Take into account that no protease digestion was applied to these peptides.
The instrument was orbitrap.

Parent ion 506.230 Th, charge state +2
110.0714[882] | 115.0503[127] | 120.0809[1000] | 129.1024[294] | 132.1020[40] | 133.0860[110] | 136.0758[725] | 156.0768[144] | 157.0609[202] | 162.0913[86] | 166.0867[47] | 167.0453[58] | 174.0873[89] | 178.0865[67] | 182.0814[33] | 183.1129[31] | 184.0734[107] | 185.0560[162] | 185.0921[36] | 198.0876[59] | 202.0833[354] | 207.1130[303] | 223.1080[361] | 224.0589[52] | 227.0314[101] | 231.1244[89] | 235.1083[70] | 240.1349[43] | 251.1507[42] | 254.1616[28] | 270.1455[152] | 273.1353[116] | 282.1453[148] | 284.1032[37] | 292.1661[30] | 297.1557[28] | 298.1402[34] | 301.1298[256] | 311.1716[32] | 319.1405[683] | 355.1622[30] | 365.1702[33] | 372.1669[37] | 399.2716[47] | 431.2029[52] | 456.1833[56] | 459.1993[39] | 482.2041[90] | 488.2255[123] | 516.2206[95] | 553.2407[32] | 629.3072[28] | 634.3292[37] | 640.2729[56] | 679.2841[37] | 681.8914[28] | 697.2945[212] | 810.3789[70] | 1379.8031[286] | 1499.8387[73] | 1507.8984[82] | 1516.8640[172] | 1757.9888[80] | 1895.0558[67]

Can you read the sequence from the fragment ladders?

The precursor appears at m/z 506.230 with charge 2+; its neutral mass is 1010.445 Da.

y ions read from the C-terminal end; the starting point is water plus a proton (19.018):
y1 182.0814: +163.0636 = Y
y2 319.1405: +137.0591 = H
y3 482.2041: +163.0636 = Y
y4 553.2407: +71.0366 = A
y5 640.2729: +87.0322 = S
y6 697.2945: +57.0216 = G
y7 810.3789: +113.0844 = L/I
The gap from the last y ion to the whole peptide (MH+) is 201.07, which corresponds to a gap (could be N + S, in either order)

These singly charged ions give only part of the sequence: <201.07>LGSAYHY. Leu and Ile weigh the same, so both are written L.

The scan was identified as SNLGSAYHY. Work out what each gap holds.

Gap 201.07 -> SN (201.075)
The whole peptide comes to 1010.446 Da, against 1010.445 measured.

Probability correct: 0.99
Ions assigned: 110.0714 -> Imm-H, 136.0758 -> Imm-Y, 174.0873 -> a2, 182.0814 -> y1, 184.0734 -> b2-H2O, 185.0560 -> b2-NH3, 202.0833 -> b2, 297.1557 -> b3-H2O, 298.1402 -> b3-NH3, 301.1298 -> y2-H2O, 319.1405 -> y2, 355.1622 -> b4-NH3, 372.1669 -> internal-AYH, 459.1993 -> internal-SAYH, 482.2041 -> y3, 553.2407 -> y4, 640.2729 -> y5, 679.2841 -> y6-H2O, 697.2945 -> y6, 810.3789 -> y7